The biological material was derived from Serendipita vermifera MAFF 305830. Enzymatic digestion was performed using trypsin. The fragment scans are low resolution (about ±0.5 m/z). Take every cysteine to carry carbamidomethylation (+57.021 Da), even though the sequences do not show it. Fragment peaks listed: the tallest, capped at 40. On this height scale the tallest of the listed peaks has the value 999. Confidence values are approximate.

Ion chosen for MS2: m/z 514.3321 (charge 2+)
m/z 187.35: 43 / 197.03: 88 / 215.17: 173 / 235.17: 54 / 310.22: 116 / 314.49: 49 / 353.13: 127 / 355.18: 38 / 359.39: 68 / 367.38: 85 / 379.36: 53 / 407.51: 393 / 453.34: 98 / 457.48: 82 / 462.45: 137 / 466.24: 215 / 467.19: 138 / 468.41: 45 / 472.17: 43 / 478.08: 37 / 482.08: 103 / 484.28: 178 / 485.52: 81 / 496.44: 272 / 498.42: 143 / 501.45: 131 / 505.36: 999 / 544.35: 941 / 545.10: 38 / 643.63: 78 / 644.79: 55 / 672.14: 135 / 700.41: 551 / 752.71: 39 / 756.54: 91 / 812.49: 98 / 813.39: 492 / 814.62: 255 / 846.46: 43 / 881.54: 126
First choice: LTLGVGQVIK (prob. 99%)
Molecular formula: C47H86N12O13
Monoisotopic mass: 1026.6437 Da
Precursor mass error: +5.8 ppm
Matched intensity: 63%
Bond coverage: 5 of 9
Taxon: Serendipita vermifera
Precursor neutral mass: 1026.650 Da
Annotated peaks:
197.03: b_2-H2O
215.17: b_2
310.22: b_3-H2O
359.39: y_3
407.51: y_8++
466.24: b_5-H2O
484.28: b_5
505.36: parent-H2O++
544.35: y_5
700.41: y_7
813.39: y_8
881.54: b_9